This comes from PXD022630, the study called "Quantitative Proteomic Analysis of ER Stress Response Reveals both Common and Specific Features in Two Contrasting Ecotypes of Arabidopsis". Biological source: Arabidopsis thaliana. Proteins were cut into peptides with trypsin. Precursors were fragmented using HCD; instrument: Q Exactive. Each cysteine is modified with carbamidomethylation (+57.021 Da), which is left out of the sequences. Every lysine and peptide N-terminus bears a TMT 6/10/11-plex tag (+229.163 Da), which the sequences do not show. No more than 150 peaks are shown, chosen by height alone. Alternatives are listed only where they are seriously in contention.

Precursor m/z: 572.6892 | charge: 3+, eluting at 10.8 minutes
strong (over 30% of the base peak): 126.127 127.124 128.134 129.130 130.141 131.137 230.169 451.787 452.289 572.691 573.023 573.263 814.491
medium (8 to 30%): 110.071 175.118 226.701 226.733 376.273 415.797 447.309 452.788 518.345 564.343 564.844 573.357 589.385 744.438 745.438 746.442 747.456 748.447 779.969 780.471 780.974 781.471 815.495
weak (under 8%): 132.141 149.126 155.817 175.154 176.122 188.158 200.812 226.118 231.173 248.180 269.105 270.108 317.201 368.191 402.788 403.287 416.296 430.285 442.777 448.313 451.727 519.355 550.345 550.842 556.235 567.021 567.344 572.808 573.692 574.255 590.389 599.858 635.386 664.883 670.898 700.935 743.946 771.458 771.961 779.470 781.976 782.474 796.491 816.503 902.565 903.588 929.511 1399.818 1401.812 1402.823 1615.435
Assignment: SIKDPQAAAK - almost certain, 99%
Formula: C68[13C]12H137N16[15N]3O21
Theoretical neutral mass: 1715.0550 Da
Precursor error: -5.4 ppm
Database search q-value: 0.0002
Identified fragments:
| m/z | ion |
|---|---|
| 126.13 | reporter |
| 127.12 | reporter |
| 128.13 | reporter |
| 129.13 | reporter |
| 130.14 | reporter |
| 131.14 | reporter |
| 132.14 | reporter M+1 |
| 226.12 | int(PQ) |
| 230.17 | cleaved tag |
| 231.17 | cleaved tag M+1 |
| 317.20 | b1 |
| 368.19 | int(PQAA) |
| 376.27 | y1 |
| 430.29 | b2 |
| 442.78 | b4-H2O²⁺ |
| 447.31 | y2 |
| 448.31 | y2 M+1 |
| 451.79 | b4²⁺ |
| 452.29 | b4²⁺ M+1 |
| 452.79 | b4²⁺ M+2 |
| 518.35 | y3 |
| 519.36 | y3 M+1 |
| 564.34 | b6²⁺ |
| 564.84 | b6²⁺ M+1 |
| 567.02 | parent-NH3³⁺ |
| 572.69 | parent³⁺ |
| 573.02 | parent³⁺ M+1 |
| 573.36 | parent³⁺ M+2 |
| 573.69 | parent³⁺ M+3 |
| 589.39 | y4 |
| 590.39 | y4 M+1 |
| 599.86 | b7²⁺ |
| 635.39 | b8²⁺ |
| 670.90 | b9²⁺ |
| 814.49 | y6 |
| 815.50 | y6 M+1 |
| 816.50 | y6 M+2 |
| 902.57 | b4 |
| 929.51 | y7 |